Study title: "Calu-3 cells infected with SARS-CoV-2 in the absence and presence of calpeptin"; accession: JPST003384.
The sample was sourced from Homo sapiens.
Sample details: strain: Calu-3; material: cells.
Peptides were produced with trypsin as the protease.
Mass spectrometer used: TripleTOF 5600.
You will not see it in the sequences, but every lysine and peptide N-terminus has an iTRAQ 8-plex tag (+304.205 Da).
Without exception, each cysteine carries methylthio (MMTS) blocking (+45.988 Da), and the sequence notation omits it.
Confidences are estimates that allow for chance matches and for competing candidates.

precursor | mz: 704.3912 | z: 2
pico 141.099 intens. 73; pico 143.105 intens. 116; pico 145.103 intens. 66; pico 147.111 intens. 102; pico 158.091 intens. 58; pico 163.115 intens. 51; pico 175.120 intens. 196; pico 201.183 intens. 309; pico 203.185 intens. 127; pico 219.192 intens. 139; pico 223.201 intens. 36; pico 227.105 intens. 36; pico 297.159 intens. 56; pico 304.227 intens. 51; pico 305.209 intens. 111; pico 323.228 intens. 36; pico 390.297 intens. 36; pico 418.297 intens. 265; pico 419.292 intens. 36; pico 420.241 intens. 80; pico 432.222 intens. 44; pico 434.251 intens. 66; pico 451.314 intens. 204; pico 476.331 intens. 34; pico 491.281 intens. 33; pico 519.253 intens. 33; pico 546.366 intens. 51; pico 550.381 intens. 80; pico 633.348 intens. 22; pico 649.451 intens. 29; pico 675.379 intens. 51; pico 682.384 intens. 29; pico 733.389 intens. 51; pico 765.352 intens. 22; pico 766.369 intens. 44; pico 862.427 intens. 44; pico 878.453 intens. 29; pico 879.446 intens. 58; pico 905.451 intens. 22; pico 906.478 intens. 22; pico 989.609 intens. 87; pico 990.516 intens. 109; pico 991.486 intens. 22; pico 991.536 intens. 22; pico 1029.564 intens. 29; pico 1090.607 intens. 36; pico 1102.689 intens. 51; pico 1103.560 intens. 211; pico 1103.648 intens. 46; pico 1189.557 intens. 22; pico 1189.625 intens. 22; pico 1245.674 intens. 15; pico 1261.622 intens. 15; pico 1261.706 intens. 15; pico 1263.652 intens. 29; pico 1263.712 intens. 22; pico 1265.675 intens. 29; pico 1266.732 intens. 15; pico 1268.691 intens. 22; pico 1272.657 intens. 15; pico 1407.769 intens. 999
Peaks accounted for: 175.120: y1; 432.222: y4; 519.253: y5; 733.389: y7; 862.427: y8; 418.297: b1; 546.366: b2; 158.091: y1-NH3; 390.297: a1
First choice: LQETLSAADR
Probability correct: 0.99
Formula: C52[13C]7H102N17[15N]O21
Calculated monoisotopic mass: 1406.7672 Da
Precursor mass error: +0.5 ppm
Bonds covered: 6 of 9
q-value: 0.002
Protein: DNA-dependent protein kinase catalytic subunit (PRKDC, P78527)
Taxon: Homo sapiens
Precursor neutral mass: 1406.768 Da